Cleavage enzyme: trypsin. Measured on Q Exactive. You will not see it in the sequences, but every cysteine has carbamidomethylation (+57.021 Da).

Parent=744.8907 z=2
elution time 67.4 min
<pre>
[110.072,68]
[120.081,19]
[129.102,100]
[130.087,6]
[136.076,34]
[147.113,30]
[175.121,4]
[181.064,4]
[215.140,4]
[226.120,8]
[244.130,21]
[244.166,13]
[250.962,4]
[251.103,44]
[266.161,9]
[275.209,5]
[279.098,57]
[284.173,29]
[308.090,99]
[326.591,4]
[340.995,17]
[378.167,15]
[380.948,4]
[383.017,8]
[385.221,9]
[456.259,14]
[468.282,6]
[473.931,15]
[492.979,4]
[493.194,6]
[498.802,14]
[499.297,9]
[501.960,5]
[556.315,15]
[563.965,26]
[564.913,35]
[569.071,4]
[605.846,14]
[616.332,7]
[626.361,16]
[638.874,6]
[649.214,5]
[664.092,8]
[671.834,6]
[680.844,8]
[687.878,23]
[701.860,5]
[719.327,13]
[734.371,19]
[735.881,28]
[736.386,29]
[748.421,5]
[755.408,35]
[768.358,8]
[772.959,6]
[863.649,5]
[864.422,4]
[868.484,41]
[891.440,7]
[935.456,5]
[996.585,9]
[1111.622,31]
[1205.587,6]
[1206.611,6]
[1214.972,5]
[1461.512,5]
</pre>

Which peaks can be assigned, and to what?
imm. H 110.072; y1-H2O 129.102; y1-NH3 130.087; imm. Y 136.076; y1 147.113; DK internal 244.130; a2 251.103; y2-H2O 266.161; b2 279.098; y2 284.173; b3 378.167; y3 385.221; y4 456.259; b4 493.194; y9 2+ 498.802; y10 2+ 556.315; y11 2+ 605.846; y6 626.361; b12 2+ 671.834; b6 734.371; precursor-H2O 2+ 735.881; precursor-NH3 2+ 736.386; y7 755.408; y8 868.484; y9 996.585; y10 1111.622

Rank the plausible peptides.
DYVDKLEAVATHK
Reliability: confident

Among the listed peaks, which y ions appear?
y1, y2, y3, y4, y6, y7, y8, y9, y10 and y11.

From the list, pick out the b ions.
b2, b3, b4, b6 and b12.

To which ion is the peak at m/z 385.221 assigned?
m/z 385.221 is labelled y3, which refers to the last 3 residues (THK), charge 1+.